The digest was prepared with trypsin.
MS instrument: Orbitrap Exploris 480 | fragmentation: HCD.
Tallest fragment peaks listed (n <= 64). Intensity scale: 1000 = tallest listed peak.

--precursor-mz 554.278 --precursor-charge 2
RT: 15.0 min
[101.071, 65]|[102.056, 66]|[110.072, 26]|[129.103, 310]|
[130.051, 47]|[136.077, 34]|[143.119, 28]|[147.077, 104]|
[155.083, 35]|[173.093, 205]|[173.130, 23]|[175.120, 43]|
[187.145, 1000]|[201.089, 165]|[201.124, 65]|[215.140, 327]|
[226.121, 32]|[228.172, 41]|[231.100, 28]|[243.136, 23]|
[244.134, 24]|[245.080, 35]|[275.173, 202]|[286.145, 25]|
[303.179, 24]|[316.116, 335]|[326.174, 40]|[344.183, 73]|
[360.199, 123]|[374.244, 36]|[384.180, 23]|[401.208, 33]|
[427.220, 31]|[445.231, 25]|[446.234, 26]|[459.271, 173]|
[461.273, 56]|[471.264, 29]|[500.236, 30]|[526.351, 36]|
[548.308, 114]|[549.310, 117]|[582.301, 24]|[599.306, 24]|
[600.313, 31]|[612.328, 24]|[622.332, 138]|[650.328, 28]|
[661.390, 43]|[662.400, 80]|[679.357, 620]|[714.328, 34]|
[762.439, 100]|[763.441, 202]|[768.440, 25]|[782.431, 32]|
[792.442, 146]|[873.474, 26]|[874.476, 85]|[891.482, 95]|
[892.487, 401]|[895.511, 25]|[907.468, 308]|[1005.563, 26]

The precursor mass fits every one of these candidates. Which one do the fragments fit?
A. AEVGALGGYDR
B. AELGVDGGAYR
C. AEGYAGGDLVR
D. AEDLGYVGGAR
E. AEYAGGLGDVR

AEDLGYVGGAR (D). Count of matched b and y ions: 3 for A, 3 for B, 3 for C, 10 for D and 4 for E.

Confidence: 99%
Peak assignments: {"immonium E": 102.056, "immonium Y": 136.077, "a2": 173.093, "y1": 175.120, "b2": 201.089, "y3": 303.179, "b3": 316.116, "y4": 360.199, "y9-H2O 2+": 445.231, "y5": 459.271, "y6": 622.332, "y7": 679.357, "y8": 792.442, "y9": 907.468}
Another precursor seems to contribute: TLETLSSVKQ (2+), giving y1 147.077, b2 215.140, y2 275.173, b3 344.183, y3 374.244, y4 461.273, y5 548.308, y6 661.390, y7 762.439, y8 891.482